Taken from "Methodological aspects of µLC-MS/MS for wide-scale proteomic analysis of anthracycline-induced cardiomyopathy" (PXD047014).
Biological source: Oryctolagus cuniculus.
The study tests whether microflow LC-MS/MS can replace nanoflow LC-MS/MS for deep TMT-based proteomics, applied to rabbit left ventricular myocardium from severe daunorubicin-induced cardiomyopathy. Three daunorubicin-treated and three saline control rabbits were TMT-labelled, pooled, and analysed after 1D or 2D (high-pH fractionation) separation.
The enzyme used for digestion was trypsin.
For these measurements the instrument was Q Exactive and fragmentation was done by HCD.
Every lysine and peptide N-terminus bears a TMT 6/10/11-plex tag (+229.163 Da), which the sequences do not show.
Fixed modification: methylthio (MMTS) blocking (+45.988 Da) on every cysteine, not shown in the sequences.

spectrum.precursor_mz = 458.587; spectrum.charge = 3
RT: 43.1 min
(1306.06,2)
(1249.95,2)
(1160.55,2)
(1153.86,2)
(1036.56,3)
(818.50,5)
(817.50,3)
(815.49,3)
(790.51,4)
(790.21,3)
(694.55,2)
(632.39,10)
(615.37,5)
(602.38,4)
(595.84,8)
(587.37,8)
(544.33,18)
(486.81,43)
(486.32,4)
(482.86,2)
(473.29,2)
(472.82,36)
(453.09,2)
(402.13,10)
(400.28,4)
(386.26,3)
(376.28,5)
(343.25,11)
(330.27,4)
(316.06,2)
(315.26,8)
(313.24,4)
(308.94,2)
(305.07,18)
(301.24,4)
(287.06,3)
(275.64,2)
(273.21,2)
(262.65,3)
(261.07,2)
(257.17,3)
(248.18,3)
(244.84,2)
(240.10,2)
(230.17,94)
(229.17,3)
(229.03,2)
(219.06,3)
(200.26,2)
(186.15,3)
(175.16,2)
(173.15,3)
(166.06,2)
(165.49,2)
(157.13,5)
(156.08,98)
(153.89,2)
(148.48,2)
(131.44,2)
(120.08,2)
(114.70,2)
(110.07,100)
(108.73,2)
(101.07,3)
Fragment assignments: 110.07 -> imm H, 156.08 -> y1, 230.17 -> intact tag, 486.81 -> b6++, 544.33 -> b4, 305.07 -> y2, 343.25 -> b1, 402.13 -> y3, 587.37 -> a5, 315.26 -> a1, 615.37 -> b5, 400.28 -> b2, 287.06 -> y2-H2O
Matches:
1. LGSGAKPCH (confidence 0.99)
Modified residues: only the fixed ones | Intensity explained: 69% | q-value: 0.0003 | Protein match: Glutathione S-transferase 3, mitochondrial (MGST3, A0A5F9DVT4) | Protein positions: 164-172 | Neutral mass: 1372.739 Da